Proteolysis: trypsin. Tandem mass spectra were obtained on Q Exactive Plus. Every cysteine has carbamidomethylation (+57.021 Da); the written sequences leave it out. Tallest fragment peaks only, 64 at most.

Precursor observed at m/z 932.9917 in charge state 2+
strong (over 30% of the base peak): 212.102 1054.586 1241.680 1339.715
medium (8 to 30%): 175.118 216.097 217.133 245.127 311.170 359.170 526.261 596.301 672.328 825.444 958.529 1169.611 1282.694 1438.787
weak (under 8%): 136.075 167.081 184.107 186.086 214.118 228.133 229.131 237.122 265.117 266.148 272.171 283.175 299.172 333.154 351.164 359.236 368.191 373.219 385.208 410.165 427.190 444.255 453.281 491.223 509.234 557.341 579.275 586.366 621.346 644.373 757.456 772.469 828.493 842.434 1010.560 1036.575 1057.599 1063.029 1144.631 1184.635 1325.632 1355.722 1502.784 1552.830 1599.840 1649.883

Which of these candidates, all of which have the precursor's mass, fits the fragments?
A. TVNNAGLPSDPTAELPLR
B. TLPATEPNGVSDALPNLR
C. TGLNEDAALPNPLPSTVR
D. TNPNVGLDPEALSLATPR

Candidate D: TNPNVGLDPEALSLATPR. Match counts for b and y ions: 1 for A, 1 for B, 1 for C and 19 for D.

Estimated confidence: very strong
Interpreted peaks: 175.118 y1; 184.107 NP-CO internal; 212.102 NP internal; 214.118 NV internal; 216.097 b2; 272.171 y2; 311.170 PNV internal; 368.191 PNVG internal; 373.219 y3; 385.208 VGLD internal; 410.165 b4-NH3; 427.190 b4; 444.255 y4; 509.234 b5-NH3; 526.261 b5; 557.341 y5; 596.301 PNVGLD internal; 644.373 y6; 757.456 y7; 825.444 y16²⁺; 828.493 y8; 1036.575 y10-H2O; 1054.586 y10; 1169.611 y11; 1282.694 y12; 1339.715 y13; 1438.787 y14; 1552.830 y15; 1649.883 y16